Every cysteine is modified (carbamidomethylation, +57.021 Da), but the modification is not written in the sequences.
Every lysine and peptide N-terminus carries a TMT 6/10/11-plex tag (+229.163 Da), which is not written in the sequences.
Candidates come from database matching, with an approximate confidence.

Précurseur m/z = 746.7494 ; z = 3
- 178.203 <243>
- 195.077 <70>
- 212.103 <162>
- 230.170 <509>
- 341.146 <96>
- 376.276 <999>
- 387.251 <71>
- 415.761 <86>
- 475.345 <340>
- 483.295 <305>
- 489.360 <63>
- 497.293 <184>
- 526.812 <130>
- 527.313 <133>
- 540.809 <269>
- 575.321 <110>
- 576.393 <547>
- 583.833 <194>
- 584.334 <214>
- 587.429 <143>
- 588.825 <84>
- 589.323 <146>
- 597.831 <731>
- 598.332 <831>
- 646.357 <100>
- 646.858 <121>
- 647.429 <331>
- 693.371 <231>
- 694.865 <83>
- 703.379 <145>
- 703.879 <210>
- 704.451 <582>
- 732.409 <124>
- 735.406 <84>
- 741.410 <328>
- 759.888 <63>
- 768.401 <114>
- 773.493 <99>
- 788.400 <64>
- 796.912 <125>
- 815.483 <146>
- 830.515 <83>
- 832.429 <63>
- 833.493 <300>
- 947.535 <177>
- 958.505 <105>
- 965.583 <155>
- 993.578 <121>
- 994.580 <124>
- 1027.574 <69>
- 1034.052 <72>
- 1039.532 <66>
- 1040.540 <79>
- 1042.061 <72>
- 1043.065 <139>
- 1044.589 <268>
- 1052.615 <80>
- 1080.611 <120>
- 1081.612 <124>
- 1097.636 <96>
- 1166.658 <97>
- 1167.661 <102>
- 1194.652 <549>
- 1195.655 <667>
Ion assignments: 376.28 (y1 +K), 475.35 (y2 +V), 576.39 (y3 +T), 647.43 (y4 +A), 704.45 (y5 +G), 833.49 (y6 +E), 947.54 (y7 +N), 1044.59 (y8 +P), 587.43 (b1 +K), 773.49 (b3 +GE), 387.25 (b3++), 830.52 (b4 +G), 415.76 (b4++), 993.58 (b5 +Y), 497.29 (b5++), 1080.61 (b6 +S), 540.81 (b6++), 1194.65 (b7 +N), 597.83 (b7++), 646.36 (b8++ +P), 703.38 (b9++ +N), 815.48 (y6-H2O), 588.83 (b7-H2O++), 589.32 (b7-NH3++), 694.87 (b9-NH3++), 965.58 (a5), 1052.62 (a6), 1166.66 (a7), 212.10 (int NP), 341.15 (int PNE), 230.17 (tag ion), 598.33 (b7++ isotope), 646.86 (b8++ isotope), 703.88 (b9++ isotope), 994.58 (b5 isotope), 1081.61 (b6 isotope), 1167.66 (a7 isotope), 1195.66 (b7 isotope)
Peptide call: KGEGYSNPNEGATVK
Confidence: 99%
PTMs: only the fixed ones | Monoisotopic mass: 2237.2260 Da | Precursor mass error: +0.1 ppm | Cleavages seen: 13 of 14 | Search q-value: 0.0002 | Source protein: Peptidyl-prolyl cis-trans isomerase FKBP5 (Fkbp5, Q64378) | Location: 155-169 | Measured neutral mass: 2237.226 Da

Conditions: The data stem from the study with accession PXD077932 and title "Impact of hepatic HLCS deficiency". The sample material stems from Mus musculus. Recorded for this sample: run type: fraction series; material: liver; genotype: Hlcs floxed; time: 24 h fasted; tmt mix: eGFP-injected control and iCre-injected Hlcs liver knockout; fraction: 4. Peptides were produced with trypsin as the protease. Spectra were recorded on Orbitrap Fusion Lumos using HCD fragmentation.